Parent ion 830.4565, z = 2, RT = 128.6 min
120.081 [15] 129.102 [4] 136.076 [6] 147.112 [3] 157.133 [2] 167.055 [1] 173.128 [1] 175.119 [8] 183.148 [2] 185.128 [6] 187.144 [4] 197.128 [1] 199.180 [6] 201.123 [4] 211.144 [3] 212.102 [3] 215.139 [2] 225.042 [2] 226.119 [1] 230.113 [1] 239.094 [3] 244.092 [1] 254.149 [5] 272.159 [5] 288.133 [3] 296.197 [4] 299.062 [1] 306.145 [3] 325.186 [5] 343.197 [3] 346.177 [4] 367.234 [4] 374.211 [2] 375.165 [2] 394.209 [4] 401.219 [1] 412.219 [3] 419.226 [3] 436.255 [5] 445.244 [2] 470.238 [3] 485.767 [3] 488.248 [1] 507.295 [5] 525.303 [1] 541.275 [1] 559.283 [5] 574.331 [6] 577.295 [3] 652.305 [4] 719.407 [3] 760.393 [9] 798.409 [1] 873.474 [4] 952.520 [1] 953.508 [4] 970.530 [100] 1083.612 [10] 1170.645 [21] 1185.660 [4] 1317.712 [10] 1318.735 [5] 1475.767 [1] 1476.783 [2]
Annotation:
y1+ +R: 175.119
y3+ +AQ: 374.211
y5+ +SL: 574.331
y7+ +GE: 760.393
y8+ +I: 873.474
y9+ +P: 970.530
y9++: 485.767
y10+ +L: 1083.612
y11+ +S: 1170.645
y12+ +F: 1317.712
y14+ +SA: 1475.767
b2+ +LA: 185.128
b3+ +S: 272.159
b4+ +A: 343.197
b6+ +FS: 577.295
y9-H2O+: 952.520
y9-NH3+: 953.508
b3-H2O+: 254.149
b4-H2O+: 325.186
b6-H2O+: 559.283
a2+: 157.133
SL-CO internal: 173.128
LP-CO internal: 183.148
SL internal: 201.123
LP internal: 211.144
ASA-H2O internal: 212.102
ASA internal: 230.113
SAF-H2O internal: 288.133
SAF internal: 306.145
AFSL internal: 419.226
FSLP internal: 445.244
F immonium: 120.081
y14+ M+1: 1476.783
Proposed peptides: {"LASAFSLPIGESLAQR": "99%"}
Mods: none
Molecular formula: C74H122N20O23
Precursor mass error: -0.4 ppm
Share of listed intensity explained: 73%
Backbone bonds with an ion: 11 of 15
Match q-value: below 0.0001
Organism: Mus musculus
Precursor neutral mass: 1658.898 Da

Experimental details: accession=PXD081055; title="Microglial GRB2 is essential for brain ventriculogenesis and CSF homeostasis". Taxonomy: Mus musculus. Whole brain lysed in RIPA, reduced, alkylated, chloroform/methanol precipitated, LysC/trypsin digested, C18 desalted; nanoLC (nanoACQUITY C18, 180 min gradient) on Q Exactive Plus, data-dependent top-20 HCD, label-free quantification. Experimental condition: material: whole brain; genotype: wild type (Grb2 fl/fl control). The peptides result from digestion with trypsin. MS2 spectra: HCD, acquired on Q Exactive Plus.